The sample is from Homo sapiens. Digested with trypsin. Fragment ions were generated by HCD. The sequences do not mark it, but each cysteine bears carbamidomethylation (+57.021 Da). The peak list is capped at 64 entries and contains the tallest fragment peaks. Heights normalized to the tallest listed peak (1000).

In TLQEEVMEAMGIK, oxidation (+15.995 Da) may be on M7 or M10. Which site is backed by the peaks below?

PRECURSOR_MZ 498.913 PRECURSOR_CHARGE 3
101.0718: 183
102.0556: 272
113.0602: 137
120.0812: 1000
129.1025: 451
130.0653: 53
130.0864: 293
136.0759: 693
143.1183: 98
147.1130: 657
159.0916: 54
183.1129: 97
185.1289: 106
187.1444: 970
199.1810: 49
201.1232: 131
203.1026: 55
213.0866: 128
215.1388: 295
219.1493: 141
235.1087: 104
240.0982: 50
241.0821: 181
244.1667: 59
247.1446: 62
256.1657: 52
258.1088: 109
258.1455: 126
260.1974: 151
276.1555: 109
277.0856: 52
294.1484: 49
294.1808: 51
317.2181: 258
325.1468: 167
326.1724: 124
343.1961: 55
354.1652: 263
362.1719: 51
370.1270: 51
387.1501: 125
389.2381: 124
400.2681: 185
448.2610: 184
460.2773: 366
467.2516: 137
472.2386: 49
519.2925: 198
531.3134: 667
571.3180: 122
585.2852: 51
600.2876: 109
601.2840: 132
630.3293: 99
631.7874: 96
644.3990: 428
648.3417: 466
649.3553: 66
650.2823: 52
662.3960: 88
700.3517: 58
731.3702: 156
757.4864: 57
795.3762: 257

Localized to M7: TLQEEVM(ox)EAMGIK. Localization to M7 is in line with y(4) at 448.2610, y(5) at 519.2925 and y(6) at 648.3417; localization to M10 is not.

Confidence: high, 99%
Peak annotations:
- y(1), 147.1130
- y(2), 260.1974
- y(3), 317.2181
- y(4), 448.2610
- y(5), 519.2925
- y(6), 648.3417
- y(7), 795.3762
- b(2), 215.1388
- b(3), 343.1961
- b(4), 472.2386
- b(5), 601.2840
- b(6), 700.3517
- y(1)-H2O, 129.1025
- y(1)-NH3, 130.0864
- y(6)-H2O, 630.3293
- y(11)-H2O²⁺, 631.7874
- b(3)-NH3, 326.1724
- a(2), 187.1444
- int QEE, 387.1501
- Q immonium, 101.0718
- E immonium, 102.0556